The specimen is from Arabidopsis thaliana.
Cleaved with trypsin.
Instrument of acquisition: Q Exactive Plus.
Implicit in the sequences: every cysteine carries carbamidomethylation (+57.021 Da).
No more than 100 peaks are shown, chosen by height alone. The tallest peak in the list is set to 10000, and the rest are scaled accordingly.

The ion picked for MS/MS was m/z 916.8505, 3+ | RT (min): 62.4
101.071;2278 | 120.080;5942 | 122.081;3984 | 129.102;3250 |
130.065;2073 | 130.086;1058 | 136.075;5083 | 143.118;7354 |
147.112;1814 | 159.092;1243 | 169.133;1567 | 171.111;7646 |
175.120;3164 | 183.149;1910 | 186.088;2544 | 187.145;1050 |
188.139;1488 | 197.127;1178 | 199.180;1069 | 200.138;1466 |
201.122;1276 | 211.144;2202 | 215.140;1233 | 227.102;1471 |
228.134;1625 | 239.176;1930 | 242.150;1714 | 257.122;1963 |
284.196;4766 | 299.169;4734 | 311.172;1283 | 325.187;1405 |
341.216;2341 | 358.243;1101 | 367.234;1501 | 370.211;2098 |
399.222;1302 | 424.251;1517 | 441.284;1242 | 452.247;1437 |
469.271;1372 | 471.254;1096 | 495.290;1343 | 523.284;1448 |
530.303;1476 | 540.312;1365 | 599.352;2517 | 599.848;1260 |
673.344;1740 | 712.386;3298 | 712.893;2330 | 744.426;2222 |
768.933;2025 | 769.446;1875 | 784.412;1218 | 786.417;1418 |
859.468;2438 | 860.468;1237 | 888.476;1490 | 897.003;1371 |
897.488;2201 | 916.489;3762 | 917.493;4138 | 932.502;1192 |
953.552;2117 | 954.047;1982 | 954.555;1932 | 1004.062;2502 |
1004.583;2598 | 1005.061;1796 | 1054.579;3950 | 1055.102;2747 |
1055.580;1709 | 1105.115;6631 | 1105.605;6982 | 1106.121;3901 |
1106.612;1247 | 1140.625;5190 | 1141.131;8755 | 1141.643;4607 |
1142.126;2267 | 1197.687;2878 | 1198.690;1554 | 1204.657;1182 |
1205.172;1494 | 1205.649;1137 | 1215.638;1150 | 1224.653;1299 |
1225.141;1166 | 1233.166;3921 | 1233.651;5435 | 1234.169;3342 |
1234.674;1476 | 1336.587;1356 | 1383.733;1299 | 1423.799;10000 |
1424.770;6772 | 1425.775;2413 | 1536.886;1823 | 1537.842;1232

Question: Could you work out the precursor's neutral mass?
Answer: Mass (neutral) 2747.530 Da, computed as (m/z − 1.00728) × 3.

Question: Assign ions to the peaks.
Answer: 175.120 y1, 530.303 y5, 744.426 y7, 859.468 y8, 1197.687 y11, 599.352 y11++, 1423.799 y13, 712.386 y13++, 1536.886 y14, 768.933 y14++, 897.003 y16++, 953.552 y17++, 1004.062 y18++, 1054.579 y19++, 1105.115 y20++, 1140.625 y21++, 1204.657 y22++, 1233.166 y23++, 171.111 b2, 284.196 b3, 341.216 b4, 469.271 b5, 540.312 b6, 888.476 y16-NH3++, 1224.653 y23-NH3++, 452.247 b5-NH3, 523.284 b6-NH3, 143.118 a2, 441.284 a5, 183.149 internal LP-CO, 186.088 internal GQ, 187.145 internal TL-CO, 197.127 internal TL-H2O, 211.144 internal LP, 215.140 internal TL, 227.102 internal PE, 242.150 internal LQ, 257.122 internal QQ, 299.169 internal LGQ, 471.254 internal TLQQ, 101.071 Imm-Q, 599.848 y11++ isotope, 712.893 y13++ isotope, 860.468 y8 isotope, 954.047 y17++ isotope, 954.555 y17++ 2nd isotope, 1141.131 y21++ isotope, 1141.643 y21++ 2nd isotope, 1198.690 y11 isotope

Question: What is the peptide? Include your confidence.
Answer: GLLGQATTTLQQLPEPIKDTLANGLR, almost certain

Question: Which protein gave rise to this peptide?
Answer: Probable plastid-lipid-associated protein 9, chloroplastic (PAP9, Q9M2P7), residues 228 to 253; it is shared, with other genes numbering 2.

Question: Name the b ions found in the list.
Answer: b2, b3, b4, b5 and b6.

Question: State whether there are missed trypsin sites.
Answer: The sequence shows 1: after K18.